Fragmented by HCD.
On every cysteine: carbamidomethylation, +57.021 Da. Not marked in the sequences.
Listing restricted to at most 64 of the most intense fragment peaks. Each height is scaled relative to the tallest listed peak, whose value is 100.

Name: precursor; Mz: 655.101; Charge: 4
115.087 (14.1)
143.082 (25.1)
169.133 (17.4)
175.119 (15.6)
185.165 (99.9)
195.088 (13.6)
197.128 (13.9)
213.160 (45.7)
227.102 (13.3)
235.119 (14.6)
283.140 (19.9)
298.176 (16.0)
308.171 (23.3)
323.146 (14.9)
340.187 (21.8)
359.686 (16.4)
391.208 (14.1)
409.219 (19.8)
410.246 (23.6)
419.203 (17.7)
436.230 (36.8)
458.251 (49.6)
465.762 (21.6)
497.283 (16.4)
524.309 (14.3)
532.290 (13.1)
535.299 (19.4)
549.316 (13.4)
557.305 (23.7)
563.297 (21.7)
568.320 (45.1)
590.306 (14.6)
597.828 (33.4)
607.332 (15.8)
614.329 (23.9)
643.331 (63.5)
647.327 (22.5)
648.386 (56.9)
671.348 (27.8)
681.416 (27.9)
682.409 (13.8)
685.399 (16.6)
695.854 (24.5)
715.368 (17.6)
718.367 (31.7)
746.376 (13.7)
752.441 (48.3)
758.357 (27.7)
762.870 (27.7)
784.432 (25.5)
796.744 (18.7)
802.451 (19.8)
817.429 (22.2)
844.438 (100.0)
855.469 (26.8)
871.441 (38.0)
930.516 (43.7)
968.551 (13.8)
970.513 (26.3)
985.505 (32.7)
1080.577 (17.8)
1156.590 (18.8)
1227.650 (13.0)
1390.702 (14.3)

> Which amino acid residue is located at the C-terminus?
Arginine (R).

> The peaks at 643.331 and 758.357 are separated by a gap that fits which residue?
The observed gap, 115.026, agrees with the residue mass of aspartate (D), 115.027.

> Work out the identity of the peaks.
175.12 -> y1 +R | 458.25 -> y3 +PW | 643.33 -> y5 +GQ | 758.36 -> y6 +D | 871.44 -> y7 +L | 970.51 -> y8 +V | 1156.59 -> y9 +W | 647.33 -> y10²⁺ +H | 1390.70 -> y11 +P | 695.85 -> y11²⁺ | 746.38 -> y12²⁺ +T | 844.44 -> y14²⁺ +PV | 563.30 -> y14³⁺ | 985.51 -> y17²⁺ +PGQ | 213.16 -> b2 +VL | 535.30 -> b5 +QGH | 648.39 -> b6 +I | 802.45 -> b8 +PG | 930.52 -> b9 +Q | 465.76 -> b9²⁺ | 1080.58 -> b20²⁺ | 185.17 -> a2 | 169.13 -> internal PV-CO | 195.09 -> internal GH | 197.13 -> internal PV | 235.12 -> internal PH | 283.14 -> internal PGQ | 298.18 -> internal PVT | 308.17 -> internal GHI | 323.15 -> internal QGH | 436.23 -> internal LQGH | 532.29 -> internal PVTPH | 718.37 -> internal PVTPHW

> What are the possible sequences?
VLQGHIPGQPVTPHWVLDGQPWR (near certain, 99%)

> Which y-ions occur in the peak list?
y1, y3, y5, y6, y7, y8, y9, y10, y11, y12, y14 and y17.

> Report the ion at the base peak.
The ion observed at m/z 844.438 is y14²⁺. It represents the last 14 residues (PVTPHWVLDGQPWR), charge 2+.

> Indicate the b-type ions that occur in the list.
b2, b5, b6, b8, b9 and b20.